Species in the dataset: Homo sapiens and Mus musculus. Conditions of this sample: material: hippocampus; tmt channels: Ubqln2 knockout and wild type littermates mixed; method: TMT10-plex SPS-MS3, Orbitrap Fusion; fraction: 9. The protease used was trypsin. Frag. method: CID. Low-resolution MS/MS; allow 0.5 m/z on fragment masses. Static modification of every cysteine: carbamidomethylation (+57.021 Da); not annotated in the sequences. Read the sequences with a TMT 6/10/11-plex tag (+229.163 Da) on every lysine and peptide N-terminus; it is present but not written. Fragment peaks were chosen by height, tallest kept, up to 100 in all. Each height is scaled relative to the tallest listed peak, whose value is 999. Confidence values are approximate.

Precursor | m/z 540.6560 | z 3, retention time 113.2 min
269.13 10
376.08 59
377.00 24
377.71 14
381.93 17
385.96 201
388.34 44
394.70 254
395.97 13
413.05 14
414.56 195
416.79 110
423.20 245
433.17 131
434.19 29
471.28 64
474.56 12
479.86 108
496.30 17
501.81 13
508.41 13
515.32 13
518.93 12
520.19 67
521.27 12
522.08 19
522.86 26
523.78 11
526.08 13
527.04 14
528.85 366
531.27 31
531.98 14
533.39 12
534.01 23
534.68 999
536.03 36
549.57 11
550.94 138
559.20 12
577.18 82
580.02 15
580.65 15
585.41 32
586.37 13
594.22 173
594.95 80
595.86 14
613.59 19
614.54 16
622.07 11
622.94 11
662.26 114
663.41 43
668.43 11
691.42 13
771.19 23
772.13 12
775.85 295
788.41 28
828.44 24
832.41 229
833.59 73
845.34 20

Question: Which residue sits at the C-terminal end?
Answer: Lysine, symbol K.

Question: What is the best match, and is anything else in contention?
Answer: FTAIIGPNGSGK [99%]

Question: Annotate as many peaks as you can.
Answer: [(376.08, "y1"), (394.70, "y6^2"), (414.56, "y7-NH3^2 or y7-H2O^2"), (416.79, "b6^2"), (423.20, "y7^2"), (433.17, "y2"), (434.19, "y2 iso1"), (479.86, "y8^2"), (520.19, "y3"), (521.27, "y3 iso1"), (531.27, "b3-H2O"), (534.68, "p-H2O^3"), (550.94, "b9^2"), (577.18, "y4"), (594.22, "b10^2"), (662.26, "b4"), (663.41, "b4 iso1"), (788.41, "y6"), (832.41, "b6"), (833.59, "b6 iso1")]

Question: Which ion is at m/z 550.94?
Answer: The ion b9^2 accounts for m/z 550.94: the first 9 residues (FTAIIGPNG), charge 2+.

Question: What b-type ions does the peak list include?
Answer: b4, b6, b9 and b10.

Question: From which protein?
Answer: Structural maintenance of chromosomes protein 1A (SMC1A, Q14683, Homo sapiens), residues 27 to 38; it is shared, with other genes numbering 1.

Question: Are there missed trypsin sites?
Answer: Count: 0.